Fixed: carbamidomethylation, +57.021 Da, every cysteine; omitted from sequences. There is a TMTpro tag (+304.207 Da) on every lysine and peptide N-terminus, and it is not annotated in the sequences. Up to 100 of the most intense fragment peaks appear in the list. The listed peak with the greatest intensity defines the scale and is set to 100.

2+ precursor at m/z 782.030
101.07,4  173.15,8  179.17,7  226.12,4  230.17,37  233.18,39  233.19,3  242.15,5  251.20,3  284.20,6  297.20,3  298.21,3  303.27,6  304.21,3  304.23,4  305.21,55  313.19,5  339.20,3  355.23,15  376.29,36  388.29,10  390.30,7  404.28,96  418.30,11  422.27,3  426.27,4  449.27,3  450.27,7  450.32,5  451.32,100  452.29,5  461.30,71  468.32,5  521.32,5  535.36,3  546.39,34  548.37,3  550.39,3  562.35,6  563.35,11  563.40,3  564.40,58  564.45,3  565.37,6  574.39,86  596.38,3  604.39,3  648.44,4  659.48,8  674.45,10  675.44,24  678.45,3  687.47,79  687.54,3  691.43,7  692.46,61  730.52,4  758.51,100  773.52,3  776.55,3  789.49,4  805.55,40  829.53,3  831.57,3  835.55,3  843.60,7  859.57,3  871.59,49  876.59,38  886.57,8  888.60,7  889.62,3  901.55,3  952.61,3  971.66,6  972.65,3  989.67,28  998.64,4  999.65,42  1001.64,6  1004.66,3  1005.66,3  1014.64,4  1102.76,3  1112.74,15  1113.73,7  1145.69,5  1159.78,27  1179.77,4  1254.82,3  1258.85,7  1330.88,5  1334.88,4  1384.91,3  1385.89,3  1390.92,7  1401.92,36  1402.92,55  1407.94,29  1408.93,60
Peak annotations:
immonium Q	101.07
internal IQ	242.15
internal GIL	284.20
internal ILA	298.21
cleaved tag	305.21
internal AIQ	313.19
internal IQL	355.23
a1	376.29
b1	404.28
internal LAIQ	426.27
y1	451.32
b2	461.30
a3	546.39
y2	564.40
b3	574.39
a4	659.48
y3-H2O	674.45
y3-NH3	675.44
b4	687.47
y3	692.46
a5	730.52
b5	758.51
precursor-NH3++	773.52
y4	805.55
a6	843.60
y5-NH3	859.57
b6	871.59
y5	876.59
a7	971.66
y6-NH3	972.65
y6	989.67
b7	999.65
y7	1102.76
b8	1112.74
y8	1159.78
Putative peptide: VGILAIQLK (confidence 99%)
Intensity explained: 68% | From protein: Trafficking protein particle complex subunit 11 (TRAPPC11, Q7Z392) | Protein positions: 414-422 | Protein's organism: Homo sapiens

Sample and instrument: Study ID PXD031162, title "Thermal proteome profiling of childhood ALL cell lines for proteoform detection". Material from Homo sapiens was analysed. Recorded for this sample: material: cells; health: childhood B cell precursor acute lymphoblastic leukemia; extract: soluble protein after heat treatment; fraction: 56. Proteolysis was carried out with trypsin. Instrument = Q Exactive HF; fragmentation = HCD.